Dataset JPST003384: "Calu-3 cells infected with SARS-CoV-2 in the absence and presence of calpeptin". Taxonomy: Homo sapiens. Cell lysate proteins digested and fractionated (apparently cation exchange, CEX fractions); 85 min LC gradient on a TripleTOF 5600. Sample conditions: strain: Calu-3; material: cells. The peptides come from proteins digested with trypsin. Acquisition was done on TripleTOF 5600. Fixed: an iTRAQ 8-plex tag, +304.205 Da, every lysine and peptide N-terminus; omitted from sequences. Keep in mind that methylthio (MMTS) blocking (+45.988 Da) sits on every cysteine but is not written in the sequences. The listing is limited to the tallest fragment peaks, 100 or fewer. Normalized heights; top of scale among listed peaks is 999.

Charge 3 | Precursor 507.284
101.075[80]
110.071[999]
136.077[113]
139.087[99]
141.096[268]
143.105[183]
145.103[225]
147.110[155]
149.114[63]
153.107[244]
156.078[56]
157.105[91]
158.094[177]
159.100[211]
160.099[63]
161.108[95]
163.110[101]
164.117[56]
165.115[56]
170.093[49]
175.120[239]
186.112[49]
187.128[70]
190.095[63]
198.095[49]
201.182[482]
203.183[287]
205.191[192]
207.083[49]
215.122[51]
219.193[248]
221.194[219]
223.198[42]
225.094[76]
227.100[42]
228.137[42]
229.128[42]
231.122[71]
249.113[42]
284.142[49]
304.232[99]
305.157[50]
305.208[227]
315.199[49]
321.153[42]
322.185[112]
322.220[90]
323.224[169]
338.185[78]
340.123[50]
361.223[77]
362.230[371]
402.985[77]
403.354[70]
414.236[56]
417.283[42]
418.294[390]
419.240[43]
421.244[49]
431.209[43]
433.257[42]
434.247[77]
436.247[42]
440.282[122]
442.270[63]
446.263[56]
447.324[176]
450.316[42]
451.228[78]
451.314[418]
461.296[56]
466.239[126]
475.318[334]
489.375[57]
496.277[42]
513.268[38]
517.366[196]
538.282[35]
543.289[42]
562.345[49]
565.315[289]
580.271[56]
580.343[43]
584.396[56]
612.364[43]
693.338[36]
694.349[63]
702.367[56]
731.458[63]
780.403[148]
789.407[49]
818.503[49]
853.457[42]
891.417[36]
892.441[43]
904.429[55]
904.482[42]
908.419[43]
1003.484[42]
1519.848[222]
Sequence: LVVDSHVQYR (0.90)
PTMs: only the fixed ones; Molecular formula: C61[13C]7H110N19[15N]O19; Monoisotopic mass: 1518.8461 Da; Bonds covered: 9 of 9; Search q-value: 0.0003; Source protein: Pre-mRNA-processing-splicing factor 8 (PRPF8, Q6P2Q9); Residues: 556-565; Measured neutral mass: 1518.830 Da
Assignments: 110.071 (imm H); 418.294 (b(1)); 565.315 (y(4)); 175.120 (y(1)); 1519.848 (p); 517.366 (b(2)); 158.094 (y(1)-17); 466.239 (y(3)); 136.077 (imm Y); 338.185 (y(2)); 731.458 (b(4)); 489.375 (a(2)); 702.367 (y(5)); 904.429 (y(7)); 340.123 (internal DSH); 789.407 (y(6)); 818.503 (b(5)); 321.153 (y(2)-17); 1003.484 (y(8))